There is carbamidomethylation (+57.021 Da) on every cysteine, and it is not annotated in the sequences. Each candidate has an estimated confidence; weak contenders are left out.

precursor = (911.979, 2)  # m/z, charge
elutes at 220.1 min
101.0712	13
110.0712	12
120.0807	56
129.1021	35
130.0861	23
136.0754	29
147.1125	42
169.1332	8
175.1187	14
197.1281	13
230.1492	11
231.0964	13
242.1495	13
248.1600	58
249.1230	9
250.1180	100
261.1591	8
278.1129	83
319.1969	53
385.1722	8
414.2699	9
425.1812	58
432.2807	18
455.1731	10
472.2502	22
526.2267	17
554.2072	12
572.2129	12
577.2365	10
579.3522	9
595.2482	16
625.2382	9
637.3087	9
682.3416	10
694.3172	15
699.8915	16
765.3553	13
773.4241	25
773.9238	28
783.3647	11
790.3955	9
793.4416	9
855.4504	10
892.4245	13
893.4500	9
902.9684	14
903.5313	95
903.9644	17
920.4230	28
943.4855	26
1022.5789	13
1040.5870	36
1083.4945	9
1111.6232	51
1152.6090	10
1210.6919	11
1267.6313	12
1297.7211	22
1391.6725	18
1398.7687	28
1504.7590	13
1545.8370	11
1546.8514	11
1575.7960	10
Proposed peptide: NYFTSVAHPNLFIATK
Match probability: 99%
Other contenders: none in contention
Modified residues: none
Monoisotopic mass: 1821.9414 Da
Intensity explained: 80%
From protein: Interleukin-1 alpha (IL1A, P01583)
Protein positions: 232-247
Precursor neutral mass: 1821.943 Da
Assigned peaks: imm. H (110.0712), imm. F (120.0807), y1-18 (129.1021), y1-17 (130.0861), imm. Y (136.0754), y1 (147.1125), y2-18 (230.1492), y2 (248.1600), int FT (249.1230), a2 (250.1180), int LF (261.1591), b2 (278.1129), y3 (319.1969), y4-18 (414.2699), b3 (425.1812), y4 (432.2807), b4 (526.2267), y5 (579.3522), b5-18 (595.2482), b6-18 (694.3172), y13^2 (699.8915), b7-18 (765.3553), y14^2 (773.4241), y14^2 M+1 (773.9238), b7 (783.3647), a8 (892.4245), parent-18^2 (902.9684), y8 (903.5313), b8 (920.4230), y9-18 (1022.5789), y9 (1040.5870), y10 (1111.6232), y11 (1210.6919), y12 (1297.7211), b12 (1391.6725), y13 (1398.7687), b13 (1504.7590), y14 (1545.8370), y14 M+1 (1546.8514), b14 (1575.7960)

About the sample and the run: The biological material was derived from Homo sapiens. Experimental condition: material: cell line; strain: TYKNUCP. The enzyme used for digestion was trypsin. The spectra were recorded with HCD fragmentation.